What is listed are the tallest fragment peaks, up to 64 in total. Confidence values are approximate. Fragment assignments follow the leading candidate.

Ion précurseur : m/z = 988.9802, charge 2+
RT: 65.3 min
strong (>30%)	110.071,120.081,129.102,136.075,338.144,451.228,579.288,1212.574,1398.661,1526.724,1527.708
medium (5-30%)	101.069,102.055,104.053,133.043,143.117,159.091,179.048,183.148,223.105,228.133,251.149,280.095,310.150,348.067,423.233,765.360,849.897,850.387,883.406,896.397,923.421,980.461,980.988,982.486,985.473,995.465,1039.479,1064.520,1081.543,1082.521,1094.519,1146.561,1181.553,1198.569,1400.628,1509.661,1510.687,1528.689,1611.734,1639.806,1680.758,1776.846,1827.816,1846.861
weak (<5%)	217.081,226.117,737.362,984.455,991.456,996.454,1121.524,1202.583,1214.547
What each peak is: 883.41 [y7] | 982.49 [y8] | 1081.54 [y9] | 1212.57 [y10] | 1398.66 [y11] | 1526.72 [y12] | 1639.81 [y13] | 1776.85 [y14] | 338.14 [b3] | 451.23 [b4] | 579.29 [b5] | 765.36 [b6] | 896.40 [b7] | 995.47 [b8] | 1094.52 [b9] | 1611.73 [b13] | 849.90 [b14++] | 923.42 [b15++] | 1064.52 [y9-NH3] | 1509.66 [y12-NH3] | 1680.76 [b14-H2O] | 1827.82 [b15-H2O] | 102.06 [a1] | 310.15 [a3] | 423.23 [a4] | 980.46 [parent-NH3++] | 251.15 [int(HL)] | 101.07 [immonium Q] | 104.05 [immonium M] | 110.07 [immonium H] | 120.08 [immonium F] | 133.04 [immonium C(cam)] | 159.09 [immonium W]
ID: [Acetyl]-SAHLQWMVVRNC[Carbamidomethyl]SSFL
Confidence in the match: almost certain
Modifications: acetylation on the N-terminus and carbamidomethylation on C12
Elemental formula: C87H133N25O24S2
Precursor mass error: +3.1 ppm
Observed mass: 1975.946 Da

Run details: The biological source of the sample is Mus musculus. Enzyme: none (no digestion step). The peptides were measured on Q Exactive.